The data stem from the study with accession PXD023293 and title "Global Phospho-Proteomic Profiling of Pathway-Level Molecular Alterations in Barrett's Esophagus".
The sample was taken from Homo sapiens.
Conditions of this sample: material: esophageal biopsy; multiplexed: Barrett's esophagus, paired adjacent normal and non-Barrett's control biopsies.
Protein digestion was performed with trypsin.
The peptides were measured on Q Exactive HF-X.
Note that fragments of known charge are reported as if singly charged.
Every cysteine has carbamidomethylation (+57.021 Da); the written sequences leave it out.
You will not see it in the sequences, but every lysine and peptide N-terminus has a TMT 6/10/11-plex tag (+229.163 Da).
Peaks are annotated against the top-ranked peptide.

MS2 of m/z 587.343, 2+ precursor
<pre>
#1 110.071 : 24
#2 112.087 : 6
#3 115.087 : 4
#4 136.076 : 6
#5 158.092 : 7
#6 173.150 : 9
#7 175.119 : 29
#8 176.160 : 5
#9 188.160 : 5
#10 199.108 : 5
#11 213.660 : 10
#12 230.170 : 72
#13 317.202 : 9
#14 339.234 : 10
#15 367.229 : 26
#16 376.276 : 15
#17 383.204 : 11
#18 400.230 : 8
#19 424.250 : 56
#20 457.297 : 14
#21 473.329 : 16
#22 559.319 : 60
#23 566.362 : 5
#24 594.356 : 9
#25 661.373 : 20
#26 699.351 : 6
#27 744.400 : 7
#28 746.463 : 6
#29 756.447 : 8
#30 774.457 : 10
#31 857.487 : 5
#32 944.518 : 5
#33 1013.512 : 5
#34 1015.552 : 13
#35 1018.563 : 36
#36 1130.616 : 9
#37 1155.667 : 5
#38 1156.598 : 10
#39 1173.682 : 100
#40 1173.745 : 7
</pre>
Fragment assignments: precursor (1173.68) | whole tag (230.17) | y1 (175.12) | b5 (661.37) | y4-17 (383.20) | b6 (774.46) | b1 (317.20) | y4 (400.23) | b6-18 (756.45) | y8 (744.40) | y1-17 (158.09) | a6 (746.46) | immonium R-17 (112.09) | y9 (857.49)
First choice: SISGSIPAGR - 0.99
Chemical formula: C47[13C]4H89N14[15N]O16; Calculated monoisotopic mass: 1172.6716 Da; Explained intensity: 44%; Backbone bonds with an ion: 5 of 9; Source protein: Protein SPT2 homolog (SPTY2D1, Q68D10); Neutral mass: 1172.671 Da; Order not fixed by the main ion series: S3-S5, P7-G9